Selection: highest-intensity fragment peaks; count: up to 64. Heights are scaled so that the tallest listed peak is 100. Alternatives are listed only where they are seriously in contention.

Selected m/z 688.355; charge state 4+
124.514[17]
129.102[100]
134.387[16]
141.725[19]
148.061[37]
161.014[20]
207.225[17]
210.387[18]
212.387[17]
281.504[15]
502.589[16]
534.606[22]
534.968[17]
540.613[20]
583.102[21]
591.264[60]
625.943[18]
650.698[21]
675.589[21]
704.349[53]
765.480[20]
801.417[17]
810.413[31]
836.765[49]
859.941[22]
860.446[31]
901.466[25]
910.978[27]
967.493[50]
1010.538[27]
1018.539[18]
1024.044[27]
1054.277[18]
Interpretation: DKGEIRVGSRYQTEVTNLLKEGEE
Confidence: 90%
Elemental formula: C116H192N34O43
Share of listed intensity explained: 41%
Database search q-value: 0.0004
Protein: Metastasis-associated protein MTA3 (LOC113504993, A0A7E5WRR6)
Protein positions: 183-206
Precursor neutral mass: 2749.391 Da
Residues the ladder does not order: D1-E14, T16-N17, K20-E23
Interpreted peaks:
ion	m/z
y1	148.061
y5	591.264
y6	704.349
b14²⁺	810.413
b14³⁺	540.613
b15²⁺	859.941
b17²⁺	967.493
b18²⁺	1024.044
b14-H2O²⁺	801.417
b16-H2O²⁺	901.466
b15²⁺ iso1	860.446

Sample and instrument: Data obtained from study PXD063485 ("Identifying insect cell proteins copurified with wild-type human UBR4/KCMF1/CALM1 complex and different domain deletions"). The analysed material came from Trichoplusia ni. Sample details: strain: High Five cells; material: purified recombinant human UBR4/KCMF1/CALM1 complex with copurified insect proteins; extract: HisTrap affinity and size-exclusion purification. The sample was digested using Asp-N. Recorded with HCD fragmentation (instrument: Orbitrap Exploris 480).